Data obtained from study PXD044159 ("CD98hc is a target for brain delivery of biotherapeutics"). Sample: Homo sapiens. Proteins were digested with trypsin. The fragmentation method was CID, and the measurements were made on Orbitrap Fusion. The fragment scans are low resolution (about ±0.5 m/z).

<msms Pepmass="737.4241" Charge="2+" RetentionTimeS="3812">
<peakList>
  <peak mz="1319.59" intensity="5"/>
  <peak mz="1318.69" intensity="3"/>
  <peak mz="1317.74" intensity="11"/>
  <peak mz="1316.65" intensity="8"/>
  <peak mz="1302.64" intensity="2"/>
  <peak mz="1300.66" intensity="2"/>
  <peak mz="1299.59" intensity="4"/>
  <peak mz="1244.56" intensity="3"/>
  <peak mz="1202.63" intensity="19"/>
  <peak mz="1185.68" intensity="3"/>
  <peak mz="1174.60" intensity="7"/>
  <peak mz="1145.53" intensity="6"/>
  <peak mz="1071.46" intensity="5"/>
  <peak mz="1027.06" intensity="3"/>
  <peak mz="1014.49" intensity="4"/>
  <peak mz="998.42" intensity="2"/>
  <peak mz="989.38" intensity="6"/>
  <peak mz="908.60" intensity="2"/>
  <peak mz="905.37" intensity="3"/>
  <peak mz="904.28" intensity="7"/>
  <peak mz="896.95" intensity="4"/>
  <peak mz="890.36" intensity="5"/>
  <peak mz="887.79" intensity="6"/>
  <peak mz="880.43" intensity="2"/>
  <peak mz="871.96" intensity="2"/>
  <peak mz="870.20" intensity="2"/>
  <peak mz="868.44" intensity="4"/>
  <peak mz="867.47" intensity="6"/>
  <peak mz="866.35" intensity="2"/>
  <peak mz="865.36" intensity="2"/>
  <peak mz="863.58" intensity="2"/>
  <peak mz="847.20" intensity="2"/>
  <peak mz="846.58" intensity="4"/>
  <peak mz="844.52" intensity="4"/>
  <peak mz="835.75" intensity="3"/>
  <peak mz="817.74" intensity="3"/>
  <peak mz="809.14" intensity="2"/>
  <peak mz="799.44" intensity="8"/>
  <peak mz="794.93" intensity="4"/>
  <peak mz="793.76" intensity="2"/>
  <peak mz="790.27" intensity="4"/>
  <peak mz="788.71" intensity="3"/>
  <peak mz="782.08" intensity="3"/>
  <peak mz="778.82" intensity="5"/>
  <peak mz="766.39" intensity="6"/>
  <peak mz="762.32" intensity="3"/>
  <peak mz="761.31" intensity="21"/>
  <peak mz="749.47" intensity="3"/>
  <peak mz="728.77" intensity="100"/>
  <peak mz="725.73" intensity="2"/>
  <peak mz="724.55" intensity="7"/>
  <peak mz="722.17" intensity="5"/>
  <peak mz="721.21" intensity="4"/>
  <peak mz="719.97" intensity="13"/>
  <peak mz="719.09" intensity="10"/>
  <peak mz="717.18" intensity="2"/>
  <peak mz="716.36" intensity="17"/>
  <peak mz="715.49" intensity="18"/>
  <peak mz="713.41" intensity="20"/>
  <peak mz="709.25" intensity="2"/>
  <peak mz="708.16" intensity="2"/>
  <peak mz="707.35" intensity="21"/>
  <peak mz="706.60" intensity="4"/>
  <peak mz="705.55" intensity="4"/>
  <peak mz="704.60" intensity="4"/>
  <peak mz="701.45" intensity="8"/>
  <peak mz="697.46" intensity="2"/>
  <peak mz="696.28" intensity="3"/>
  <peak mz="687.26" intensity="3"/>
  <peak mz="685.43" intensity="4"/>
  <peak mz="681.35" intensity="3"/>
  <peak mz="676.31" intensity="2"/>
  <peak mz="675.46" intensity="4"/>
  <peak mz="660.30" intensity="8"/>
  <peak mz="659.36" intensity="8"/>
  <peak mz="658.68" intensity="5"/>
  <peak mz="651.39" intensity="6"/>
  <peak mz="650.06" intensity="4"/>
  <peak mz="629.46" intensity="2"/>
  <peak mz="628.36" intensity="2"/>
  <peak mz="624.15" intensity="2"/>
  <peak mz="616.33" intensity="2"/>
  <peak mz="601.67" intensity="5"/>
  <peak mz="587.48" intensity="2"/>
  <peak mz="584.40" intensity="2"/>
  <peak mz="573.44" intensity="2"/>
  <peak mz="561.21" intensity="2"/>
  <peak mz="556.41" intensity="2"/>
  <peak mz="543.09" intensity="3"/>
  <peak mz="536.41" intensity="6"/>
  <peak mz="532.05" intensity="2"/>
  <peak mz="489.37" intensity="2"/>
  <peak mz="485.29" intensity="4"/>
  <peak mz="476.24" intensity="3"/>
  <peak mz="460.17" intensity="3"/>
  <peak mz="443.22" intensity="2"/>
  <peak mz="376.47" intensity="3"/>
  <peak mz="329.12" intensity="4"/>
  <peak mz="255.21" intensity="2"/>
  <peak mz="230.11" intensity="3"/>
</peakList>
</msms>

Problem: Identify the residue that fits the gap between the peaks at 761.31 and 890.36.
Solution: Taking the difference yields 129.05, in agreement with glutamate (E), residue mass 129.04.

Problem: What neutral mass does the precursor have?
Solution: Mass (neutral) 1472.834 Da, computed as (m/z − 1.00728) × 2.

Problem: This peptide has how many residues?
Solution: Residue count: 11.

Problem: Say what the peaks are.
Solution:
329.12  b1
443.22  y4-NH3
460.17  y4
485.29  b2
556.41  a3
561.21  y5
584.40  b3
685.43  a4
696.28  b4-NH3
713.41  b4
728.77  precursor-H2O^2
761.31  y7
762.32  y7+i
890.36  y8
989.38  y9
1014.49  b7
1145.53  y10
1185.68  b9-NH3
1202.63  b9
1299.59  b10
1300.66  b10+i

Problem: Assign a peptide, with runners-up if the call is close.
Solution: [TMT6plex]-VRVELSTGMPR
Conf.: 0.99

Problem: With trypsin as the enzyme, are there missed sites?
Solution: 1 missed, following R2.

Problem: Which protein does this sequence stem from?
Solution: Serine/arginine-rich splicing factor 7 (SRSF7, Q16629), residues 77 to 87.

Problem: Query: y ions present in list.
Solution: y4, y5, y7, y8, y9 and y10.

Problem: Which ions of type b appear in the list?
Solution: b1, b2, b3, b4, b7, b9 and b10.